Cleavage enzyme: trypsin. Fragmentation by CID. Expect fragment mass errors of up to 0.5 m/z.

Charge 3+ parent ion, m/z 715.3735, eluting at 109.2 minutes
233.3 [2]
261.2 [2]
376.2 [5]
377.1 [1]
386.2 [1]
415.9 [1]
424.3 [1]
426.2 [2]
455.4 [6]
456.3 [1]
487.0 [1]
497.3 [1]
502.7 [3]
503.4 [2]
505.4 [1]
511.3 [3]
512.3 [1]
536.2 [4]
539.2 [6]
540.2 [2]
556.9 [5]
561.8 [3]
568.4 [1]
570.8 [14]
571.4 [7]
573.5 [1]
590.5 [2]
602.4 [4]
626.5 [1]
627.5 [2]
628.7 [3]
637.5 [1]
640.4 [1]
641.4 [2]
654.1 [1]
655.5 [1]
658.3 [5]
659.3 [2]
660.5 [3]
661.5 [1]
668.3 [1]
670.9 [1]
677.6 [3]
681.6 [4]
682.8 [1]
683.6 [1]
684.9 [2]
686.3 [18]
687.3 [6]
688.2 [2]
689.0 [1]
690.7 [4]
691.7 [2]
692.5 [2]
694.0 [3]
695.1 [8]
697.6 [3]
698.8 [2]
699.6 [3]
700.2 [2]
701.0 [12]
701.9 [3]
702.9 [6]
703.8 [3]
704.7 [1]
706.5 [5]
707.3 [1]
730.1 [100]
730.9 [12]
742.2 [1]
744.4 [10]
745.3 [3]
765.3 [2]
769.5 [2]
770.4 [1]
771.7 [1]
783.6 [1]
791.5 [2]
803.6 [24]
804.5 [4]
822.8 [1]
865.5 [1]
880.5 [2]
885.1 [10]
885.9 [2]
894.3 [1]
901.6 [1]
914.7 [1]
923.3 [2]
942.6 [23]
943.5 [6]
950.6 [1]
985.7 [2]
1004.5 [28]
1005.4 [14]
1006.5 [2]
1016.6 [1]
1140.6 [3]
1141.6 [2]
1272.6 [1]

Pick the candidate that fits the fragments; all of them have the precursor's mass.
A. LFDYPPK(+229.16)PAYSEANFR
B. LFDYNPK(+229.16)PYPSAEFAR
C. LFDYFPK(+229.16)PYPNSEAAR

C

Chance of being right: 0.99
Peak labels: 744.4 = y7 | 1004.5 = y9 +PY | 502.7 = y9(2+) | 681.6 = y10(2+) +K(+229.16) | 730.1 = y11(2+) +P | 803.6 = y12(2+) +F | 885.1 = y13(2+) +Y | 942.6 = y14(2+) +D | 376.2 = b3 +LFD | 539.2 = b4 +Y | 686.3 = b5 +F | 1140.6 = b7 +PK(+229.16) | 570.8 = b7(2+) | 701.0 = b9(2+) +PY | 985.7 = b15(2+) | 658.3 = a5 | 377.1 = b3 iso1 | 540.2 = b4 iso1 | 687.3 = b5 iso1 | 745.3 = y7 iso1 | 1005.4 = y9 iso1 | 1141.6 = b7 iso1